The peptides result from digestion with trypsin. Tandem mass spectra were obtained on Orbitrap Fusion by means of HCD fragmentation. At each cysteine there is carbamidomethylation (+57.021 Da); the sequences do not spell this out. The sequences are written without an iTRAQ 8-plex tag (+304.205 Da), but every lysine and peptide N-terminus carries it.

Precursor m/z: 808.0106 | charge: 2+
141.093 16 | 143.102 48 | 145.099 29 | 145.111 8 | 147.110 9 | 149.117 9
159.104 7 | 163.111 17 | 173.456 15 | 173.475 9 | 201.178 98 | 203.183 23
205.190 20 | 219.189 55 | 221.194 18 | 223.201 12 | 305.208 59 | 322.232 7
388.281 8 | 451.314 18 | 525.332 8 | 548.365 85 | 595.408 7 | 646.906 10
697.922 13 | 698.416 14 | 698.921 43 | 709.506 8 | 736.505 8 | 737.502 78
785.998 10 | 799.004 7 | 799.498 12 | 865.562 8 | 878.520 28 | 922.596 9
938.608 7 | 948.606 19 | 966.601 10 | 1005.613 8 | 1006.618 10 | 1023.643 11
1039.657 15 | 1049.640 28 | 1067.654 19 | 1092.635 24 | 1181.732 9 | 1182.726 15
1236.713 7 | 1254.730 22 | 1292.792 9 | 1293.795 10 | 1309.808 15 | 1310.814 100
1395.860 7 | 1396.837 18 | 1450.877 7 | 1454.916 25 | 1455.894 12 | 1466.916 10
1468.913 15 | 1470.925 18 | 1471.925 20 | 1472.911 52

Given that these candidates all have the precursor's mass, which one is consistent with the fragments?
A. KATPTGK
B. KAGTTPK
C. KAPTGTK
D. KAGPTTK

KAGTTPK, choice B.

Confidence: high, 98%
Ions assigned: 305.208 = tag ion, 451.314 = y1, 525.332 = b5-H2O++, 548.365 = y2, 709.506 = a1, 737.502 = b1, 799.004 = parent-H2O++, 799.498 = parent-NH3++, 865.562 = b3, 878.520 = y6, 938.608 = a4, 948.606 = b4-H2O, 966.601 = b4, 1039.657 = a5, 1049.640 = b5-H2O, 1067.654 = b5